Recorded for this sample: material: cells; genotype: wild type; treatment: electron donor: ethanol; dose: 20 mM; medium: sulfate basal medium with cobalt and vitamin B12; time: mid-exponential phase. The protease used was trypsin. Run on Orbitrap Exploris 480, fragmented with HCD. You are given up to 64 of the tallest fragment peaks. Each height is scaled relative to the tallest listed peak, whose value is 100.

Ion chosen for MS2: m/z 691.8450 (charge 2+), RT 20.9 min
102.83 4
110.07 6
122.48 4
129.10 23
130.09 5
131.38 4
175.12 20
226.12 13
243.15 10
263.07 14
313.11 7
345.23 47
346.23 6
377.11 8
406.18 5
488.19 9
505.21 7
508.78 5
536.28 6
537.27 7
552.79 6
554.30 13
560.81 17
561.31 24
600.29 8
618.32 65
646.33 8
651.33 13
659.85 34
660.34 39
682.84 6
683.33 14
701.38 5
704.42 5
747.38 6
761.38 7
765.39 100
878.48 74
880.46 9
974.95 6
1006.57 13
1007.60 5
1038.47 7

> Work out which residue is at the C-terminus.
Arginine, i.e. R.

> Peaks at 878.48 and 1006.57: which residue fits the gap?
The interval measures 128.09 and matches lysine (K), residue mass 128.09.

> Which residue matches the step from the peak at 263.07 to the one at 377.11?
It works out to 114.04, which fits asparagine (N) (residue mass 114.04).

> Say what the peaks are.
- y1 +R, 175.12
- y3 +GL, 345.23
- y5 +TD, 561.31
- y6 +G, 618.32
- y7 +F, 765.39
- y8 +L, 878.48
- y9 +K, 1006.57
- y10 2+ +N, 560.81
- b2 +M[+15.9949]D, 263.07
- b3 +N, 377.11
- b4 +K, 505.21
- b9, 1038.47
- y7-H2O, 747.38
- b3-CH4SO, 313.11
- b4-NH3, 488.19
- b5-CH4SO, 554.30
- b5-H2O, 600.29
- p-CH4SO 2+, 659.85
- p-H2O 2+, 682.84
- p-NH3 2+, 683.33
- int NK, 243.15
- p-CH4SO 2+ isotope, 660.34

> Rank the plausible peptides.
M[+15.9949]DNKLFGTDGLR - 0.99

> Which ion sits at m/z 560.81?
What appears at m/z 560.81 is y10 2+, namely the last 10 residues (NKLFGTDGLR), charge 2+.

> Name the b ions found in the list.
b2, b3, b4 and b9.